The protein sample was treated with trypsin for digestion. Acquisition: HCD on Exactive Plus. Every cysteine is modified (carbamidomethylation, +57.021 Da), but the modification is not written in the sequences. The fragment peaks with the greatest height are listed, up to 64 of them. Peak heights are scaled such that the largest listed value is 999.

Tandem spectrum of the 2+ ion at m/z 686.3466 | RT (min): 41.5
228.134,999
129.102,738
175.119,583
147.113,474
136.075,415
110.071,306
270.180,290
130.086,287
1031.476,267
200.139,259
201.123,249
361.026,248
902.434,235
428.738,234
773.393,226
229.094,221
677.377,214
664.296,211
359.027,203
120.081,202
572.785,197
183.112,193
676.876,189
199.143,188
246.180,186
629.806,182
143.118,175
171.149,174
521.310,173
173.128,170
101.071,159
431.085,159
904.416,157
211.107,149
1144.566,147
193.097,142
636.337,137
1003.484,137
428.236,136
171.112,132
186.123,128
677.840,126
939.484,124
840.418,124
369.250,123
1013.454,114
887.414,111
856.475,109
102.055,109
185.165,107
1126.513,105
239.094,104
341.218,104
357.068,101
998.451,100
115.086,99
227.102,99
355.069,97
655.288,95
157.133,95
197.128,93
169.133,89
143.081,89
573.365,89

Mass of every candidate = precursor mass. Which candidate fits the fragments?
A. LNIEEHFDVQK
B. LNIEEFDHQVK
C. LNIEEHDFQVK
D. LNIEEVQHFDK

Best fit: C
Totals of matched b and y ions: 11 for A, 12 for B, 14 for C and 9 for D.

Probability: 99%
Assignments: 101.071: imm Q | 102.055: imm E | 110.071: imm H | 120.081: imm F | 129.102: y1-H2O | 130.086: y1-NH3 | 147.113: y1 | 200.139: a2 | 211.107: b2-NH3 | 228.134: b2 | 246.180: y2 | 341.218: b3 | 521.310: y4 | 572.785: y9²⁺ | 629.806: y10²⁺ | 636.337: y5 | 677.840: prec-NH3²⁺ | 773.393: y6 | 902.434: y7 | 998.451: b8 | 1031.476: y8 | 1126.513: b9 | 1144.566: y9